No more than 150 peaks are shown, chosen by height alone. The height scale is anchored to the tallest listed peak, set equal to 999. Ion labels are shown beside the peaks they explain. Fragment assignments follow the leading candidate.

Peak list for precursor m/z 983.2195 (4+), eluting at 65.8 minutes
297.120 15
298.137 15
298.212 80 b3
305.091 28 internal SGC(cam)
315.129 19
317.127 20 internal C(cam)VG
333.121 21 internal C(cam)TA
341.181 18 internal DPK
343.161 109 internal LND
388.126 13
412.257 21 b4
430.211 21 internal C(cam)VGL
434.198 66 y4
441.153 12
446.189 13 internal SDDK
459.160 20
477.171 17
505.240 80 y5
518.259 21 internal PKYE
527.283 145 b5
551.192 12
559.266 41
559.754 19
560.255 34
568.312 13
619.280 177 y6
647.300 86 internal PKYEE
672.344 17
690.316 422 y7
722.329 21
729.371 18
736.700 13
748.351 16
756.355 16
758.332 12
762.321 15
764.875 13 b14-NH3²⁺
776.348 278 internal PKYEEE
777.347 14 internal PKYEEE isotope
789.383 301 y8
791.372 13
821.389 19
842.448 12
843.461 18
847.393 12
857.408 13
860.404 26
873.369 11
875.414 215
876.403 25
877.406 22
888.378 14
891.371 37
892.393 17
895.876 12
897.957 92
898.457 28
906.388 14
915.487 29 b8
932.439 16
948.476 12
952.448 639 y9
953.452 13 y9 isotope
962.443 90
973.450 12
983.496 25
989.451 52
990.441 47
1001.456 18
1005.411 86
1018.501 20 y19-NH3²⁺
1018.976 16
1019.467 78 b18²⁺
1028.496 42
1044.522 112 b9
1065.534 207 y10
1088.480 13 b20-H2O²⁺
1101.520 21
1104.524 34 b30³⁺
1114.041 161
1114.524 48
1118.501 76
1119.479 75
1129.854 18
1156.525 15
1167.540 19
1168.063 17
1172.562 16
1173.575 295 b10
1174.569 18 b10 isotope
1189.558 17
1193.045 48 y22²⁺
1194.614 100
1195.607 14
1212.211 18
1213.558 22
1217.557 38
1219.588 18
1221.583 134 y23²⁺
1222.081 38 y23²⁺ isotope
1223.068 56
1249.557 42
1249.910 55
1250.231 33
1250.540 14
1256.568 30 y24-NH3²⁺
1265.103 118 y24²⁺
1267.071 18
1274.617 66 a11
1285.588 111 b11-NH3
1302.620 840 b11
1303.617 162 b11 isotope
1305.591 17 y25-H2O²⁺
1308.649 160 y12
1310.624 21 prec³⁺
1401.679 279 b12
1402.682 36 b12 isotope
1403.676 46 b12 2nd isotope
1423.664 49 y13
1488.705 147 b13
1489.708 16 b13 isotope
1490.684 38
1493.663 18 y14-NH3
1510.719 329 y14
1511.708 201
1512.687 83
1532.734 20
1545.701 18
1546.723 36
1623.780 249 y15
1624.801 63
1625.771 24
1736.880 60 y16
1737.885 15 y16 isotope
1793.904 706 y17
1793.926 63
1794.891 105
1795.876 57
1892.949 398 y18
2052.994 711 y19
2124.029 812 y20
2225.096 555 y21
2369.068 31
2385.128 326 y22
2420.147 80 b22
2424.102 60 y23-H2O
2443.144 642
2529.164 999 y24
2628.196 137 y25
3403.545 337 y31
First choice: AILNDPKYEEEVSGC(cam)TAC(cam)VGLISDDKIYVANAGDSR
Estimated confidence: 99%
Formula: C166H265N45O61S2
Calculated mass: 3928.8459 Da
Intensity explained: 76%
Protein match: Protein phosphatase 2C homolog 2 (SMACR_06516, A0A8S8ZGC1)
Protein positions: 112-147
Precursor neutral mass: 3928.849 Da
Order not fixed by the main ion series: A1-L3, P6-Y8, D25-K26, G33-R36

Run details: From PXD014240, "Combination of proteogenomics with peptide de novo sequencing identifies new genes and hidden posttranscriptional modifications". The sample material stems from Sordaria macrospora. Conditions of this sample: strain: R19027 (wild type); genotype: wild type; genome: PRJNA391581; material: mycelium; time: 7 days; medium: BMM liquid medium; method: trypsin digestion, pH 8. Peptides were generated by digestion with trypsin.